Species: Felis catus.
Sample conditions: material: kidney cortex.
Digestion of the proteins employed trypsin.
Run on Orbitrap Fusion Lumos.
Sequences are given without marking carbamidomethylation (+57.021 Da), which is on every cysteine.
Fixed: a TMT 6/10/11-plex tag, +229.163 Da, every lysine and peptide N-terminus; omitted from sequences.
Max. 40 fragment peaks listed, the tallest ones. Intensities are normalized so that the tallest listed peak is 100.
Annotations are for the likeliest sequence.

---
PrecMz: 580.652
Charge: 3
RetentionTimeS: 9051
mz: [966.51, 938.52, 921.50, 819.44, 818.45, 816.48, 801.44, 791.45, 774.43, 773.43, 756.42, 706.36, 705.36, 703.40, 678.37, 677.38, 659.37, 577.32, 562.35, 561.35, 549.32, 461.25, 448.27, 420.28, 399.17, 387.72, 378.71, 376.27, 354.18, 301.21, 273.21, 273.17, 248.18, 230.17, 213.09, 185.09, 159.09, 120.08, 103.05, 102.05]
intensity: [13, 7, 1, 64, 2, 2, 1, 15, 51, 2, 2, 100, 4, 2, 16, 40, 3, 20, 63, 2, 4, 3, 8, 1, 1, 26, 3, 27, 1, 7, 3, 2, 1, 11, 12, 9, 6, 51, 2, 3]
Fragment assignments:
376.27 → y1 +K
562.35 → y2 +W
677.38 → y3 +D
774.43 → y4 +P
387.72 → y4++
921.50 → y5 +F
461.25 → y5++
301.21 → b1 +A
448.27 → b2 +F
577.32 → b3 +E
706.36 → b4 +E
819.44 → b5 +L
966.51 → b6 +F
273.17 → y2-NH3++
659.37 → y3-H2O
756.42 → y4-H2O
378.71 → y4-H2O++
801.44 → b5-H2O
273.21 → a1
420.28 → a2
549.32 → a3
678.37 → a4
791.45 → a5
938.52 → a6
185.09 → internal PD-CO
213.09 → internal PD
399.17 → internal PDW
102.05 → immonium E
120.08 → immonium F
159.09 → immonium W
230.17 → intact tag
First choice: AFEELFPDWK [confident]
Mods: only the fixed ones
Chemical formula: C79[13C]8H124N14[15N]2O21
Cleavages seen: 9 of 9
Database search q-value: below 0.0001
Source protein: Electron transfer flavoprotein-ubiquinone oxidoreductase (ETFDH, U5Q9M7)
Residues: 123-132
Protein's organism: Felis catus
Precursor neutral mass: 1738.934 Da
Order not shown by the fragments: none